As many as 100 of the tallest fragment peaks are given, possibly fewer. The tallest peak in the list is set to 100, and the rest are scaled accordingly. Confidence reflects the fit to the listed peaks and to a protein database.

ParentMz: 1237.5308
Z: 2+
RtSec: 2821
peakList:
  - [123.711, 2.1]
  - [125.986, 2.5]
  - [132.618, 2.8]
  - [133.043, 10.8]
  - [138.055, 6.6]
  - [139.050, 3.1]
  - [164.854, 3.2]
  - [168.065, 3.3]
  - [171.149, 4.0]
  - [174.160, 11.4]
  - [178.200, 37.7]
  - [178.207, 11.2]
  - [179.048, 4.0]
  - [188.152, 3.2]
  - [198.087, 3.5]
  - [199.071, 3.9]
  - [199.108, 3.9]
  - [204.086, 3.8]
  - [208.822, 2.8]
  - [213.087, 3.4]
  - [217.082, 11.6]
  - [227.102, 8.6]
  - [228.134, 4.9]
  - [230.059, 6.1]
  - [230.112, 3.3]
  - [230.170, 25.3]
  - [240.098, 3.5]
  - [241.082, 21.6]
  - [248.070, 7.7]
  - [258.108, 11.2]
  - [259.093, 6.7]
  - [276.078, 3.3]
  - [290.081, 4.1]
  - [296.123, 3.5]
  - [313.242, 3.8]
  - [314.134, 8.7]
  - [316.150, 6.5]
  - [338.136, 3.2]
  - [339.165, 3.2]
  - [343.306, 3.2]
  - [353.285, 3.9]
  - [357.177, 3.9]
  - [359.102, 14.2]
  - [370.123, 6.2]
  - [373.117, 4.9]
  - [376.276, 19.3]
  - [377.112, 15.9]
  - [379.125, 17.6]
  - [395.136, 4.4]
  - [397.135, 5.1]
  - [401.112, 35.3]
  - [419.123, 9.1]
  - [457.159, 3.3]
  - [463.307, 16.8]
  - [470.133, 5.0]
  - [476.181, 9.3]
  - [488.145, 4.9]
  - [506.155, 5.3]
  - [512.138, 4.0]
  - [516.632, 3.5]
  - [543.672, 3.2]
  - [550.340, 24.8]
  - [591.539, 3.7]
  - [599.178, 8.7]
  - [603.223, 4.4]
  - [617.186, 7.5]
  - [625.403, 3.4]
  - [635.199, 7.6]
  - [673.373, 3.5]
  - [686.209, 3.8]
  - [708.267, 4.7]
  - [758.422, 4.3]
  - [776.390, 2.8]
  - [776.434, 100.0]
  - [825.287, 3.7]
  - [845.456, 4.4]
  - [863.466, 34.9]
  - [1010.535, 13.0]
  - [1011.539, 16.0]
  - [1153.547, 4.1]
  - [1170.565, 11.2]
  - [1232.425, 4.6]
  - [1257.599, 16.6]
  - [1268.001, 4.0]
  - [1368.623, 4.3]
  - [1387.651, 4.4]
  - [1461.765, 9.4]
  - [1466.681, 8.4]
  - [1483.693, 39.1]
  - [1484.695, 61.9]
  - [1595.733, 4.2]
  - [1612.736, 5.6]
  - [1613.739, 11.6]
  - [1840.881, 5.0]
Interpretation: EEC(+57.02)SEVQEPESC(+57.02)FSPESSK(+229.16) - very high, 99%
Mods: carbamidomethylation on C3, carbamidomethylation on C12 and a TMT 6/10/11-plex tag on K19
Molecular formula: C98[13C]4H157N24[15N]O42S2
Calculated mass: 2473.0464 Da
Error: +0.3 ppm
Intensity explained: 71%
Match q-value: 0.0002
Protein: Afamin (Afm, O89020)
Position in protein: 578-596
Measured neutral mass: 2473.047 Da
Residues the ladder does not order: V6-Q7, P9-E10, P15-E16
Assignments: 133.043 (C(cam) immonium), 199.071 (int. SE-H2O), 199.108 (int. EP-CO), 217.082 (int. SE), 227.102 (int. EP), 228.134 (int. VQ), 230.059 (int. C(+57.02)S-H2O), 230.112 (int. QE-CO), 230.170 (tag ion), 240.098 (int. QE-H2O), 241.082 (b2-H2O), 248.070 (int. C(+57.02)S), 258.108 (int. QE), 259.093 (b2), 290.081 (int. EC(+57.02)), 296.123 (int. PES-H2O), 314.134 (int. PES), 316.150 (int. SEV), 339.165 (int. EVQ-H2O), 357.177 (int. EVQ), 359.102 (int. EC(+57.02)S-H2O), 376.276 (y1), 377.112 (int. EC(+57.02)S), 395.136 (int. SC(+57.02)F), 401.112 (b3-H2O), 419.123 (b3), 463.307 (y2), 476.181 (int. C(+57.02)SEV), 488.145 (b4-H2O), 506.155 (b4), 550.340 (y3), 617.186 (b5-H2O), 635.199 (b5), 708.267 (int. PESC(+57.02)FS), 758.422 (y5-H2O), 776.434 (y5), 845.456 (y6-H2O), 863.466 (y6), 1010.535 (y7), 1011.539 (y7 isotope), 1153.547 (y8-NH3), 1170.565 (y8), 1257.599 (y9), 1368.623 (y10-H2O), 1483.693 (y11), 1484.695 (y11 isotope), 1612.736 (y12)

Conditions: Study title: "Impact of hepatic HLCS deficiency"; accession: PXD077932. In terms of species, the sample is from Mus musculus. Protease: trypsin. Instrument = Orbitrap Fusion Lumos; fragmentation = HCD.